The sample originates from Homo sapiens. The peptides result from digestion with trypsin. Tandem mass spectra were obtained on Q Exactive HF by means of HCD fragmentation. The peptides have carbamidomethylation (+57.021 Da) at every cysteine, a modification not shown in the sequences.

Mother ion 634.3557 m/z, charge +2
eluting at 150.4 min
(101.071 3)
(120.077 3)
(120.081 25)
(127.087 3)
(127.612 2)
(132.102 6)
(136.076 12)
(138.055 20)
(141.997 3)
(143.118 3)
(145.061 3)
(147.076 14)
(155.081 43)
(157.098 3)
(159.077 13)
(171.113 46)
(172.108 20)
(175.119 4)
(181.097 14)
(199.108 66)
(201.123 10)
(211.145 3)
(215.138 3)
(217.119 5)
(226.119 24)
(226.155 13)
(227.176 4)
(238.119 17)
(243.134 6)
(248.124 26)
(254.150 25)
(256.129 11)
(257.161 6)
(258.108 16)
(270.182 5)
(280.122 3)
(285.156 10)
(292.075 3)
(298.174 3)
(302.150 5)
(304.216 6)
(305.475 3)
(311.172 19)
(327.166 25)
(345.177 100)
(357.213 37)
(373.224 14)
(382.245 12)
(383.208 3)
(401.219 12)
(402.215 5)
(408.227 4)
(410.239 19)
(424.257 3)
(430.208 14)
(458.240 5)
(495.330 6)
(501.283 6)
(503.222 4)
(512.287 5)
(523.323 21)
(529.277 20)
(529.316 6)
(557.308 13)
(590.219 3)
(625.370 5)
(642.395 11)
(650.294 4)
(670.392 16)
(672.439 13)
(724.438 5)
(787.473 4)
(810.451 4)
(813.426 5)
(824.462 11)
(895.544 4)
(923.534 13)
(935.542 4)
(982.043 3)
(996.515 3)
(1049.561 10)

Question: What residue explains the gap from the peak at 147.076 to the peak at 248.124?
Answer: Here the gap is 101.048, a match for threonine (T) with its residue mass of 101.048.

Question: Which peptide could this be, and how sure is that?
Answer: FPGVGVLPGVPTGA
Confidence: 99%
Alternative assignments: -

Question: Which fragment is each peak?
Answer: [(120.081, "imm F"), (147.076, "y2"), (238.119, "internal-PTG-H2O"), (248.124, "y3"), (254.150, "internal-PGV"), (256.129, "internal-PTG"), (270.182, "internal-GVL"), (298.174, "internal-VPT"), (302.150, "b3"), (311.172, "internal-PGVG"), (327.166, "y4-H2O"), (345.177, "y4"), (373.224, "a4"), (383.208, "b4-H2O"), (401.219, "b4"), (410.239, "internal-PGVGV"), (458.240, "b5"), (523.323, "internal-PGVGVL"), (529.316, "a6"), (557.308, "b6"), (642.395, "a7"), (670.392, "b7"), (824.462, "b9"), (895.544, "a10"), (923.534, "b10")]

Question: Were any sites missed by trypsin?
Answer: There are none.

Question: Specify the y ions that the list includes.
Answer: y2, y3 and y4.

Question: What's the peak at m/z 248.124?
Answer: m/z 248.124 = y3; the last 3 residues (TGA), charge 1+.